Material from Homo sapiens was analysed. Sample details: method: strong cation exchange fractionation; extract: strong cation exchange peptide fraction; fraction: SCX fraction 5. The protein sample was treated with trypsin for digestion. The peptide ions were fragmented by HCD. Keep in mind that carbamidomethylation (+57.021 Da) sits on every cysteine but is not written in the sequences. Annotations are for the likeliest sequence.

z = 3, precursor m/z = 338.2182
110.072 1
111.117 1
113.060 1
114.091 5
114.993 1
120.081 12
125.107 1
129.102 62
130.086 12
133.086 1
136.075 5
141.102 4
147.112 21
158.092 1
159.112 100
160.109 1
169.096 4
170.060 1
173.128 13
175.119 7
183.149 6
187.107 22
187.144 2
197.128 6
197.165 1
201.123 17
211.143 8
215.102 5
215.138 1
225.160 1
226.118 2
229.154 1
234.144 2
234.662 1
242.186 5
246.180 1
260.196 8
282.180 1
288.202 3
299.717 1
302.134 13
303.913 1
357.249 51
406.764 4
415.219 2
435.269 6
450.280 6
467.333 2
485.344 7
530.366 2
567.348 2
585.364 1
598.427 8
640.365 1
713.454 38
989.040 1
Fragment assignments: y1-H2O 129.102; y3 357.249; y6 713.454; y1 147.112; b2 201.123; int(SVD) 302.134; a2 173.128; y1-NH3 130.086; y5 598.427; y2 260.196; y4 485.344; y8 2+ 450.280; y2-H2O 242.186; y7 2+ 406.764; b4 415.219; y4-H2O 467.333; y5 2+ 299.717; b3-H2O 282.180; y4-NH3 2+ 234.662
Best candidate: LSVDLKPLK
ID confidence: confident, 99%
Formula: C47H85N11O13 | Calculated monoisotopic mass: 1011.6328 Da | Error: -0.1 ppm | Source protein: Myosin-binding protein C, slow-type (MYBPC1, Q00872) | Residues: 426-434 | Organism: Homo sapiens | Residues whose order the peaks leave open: none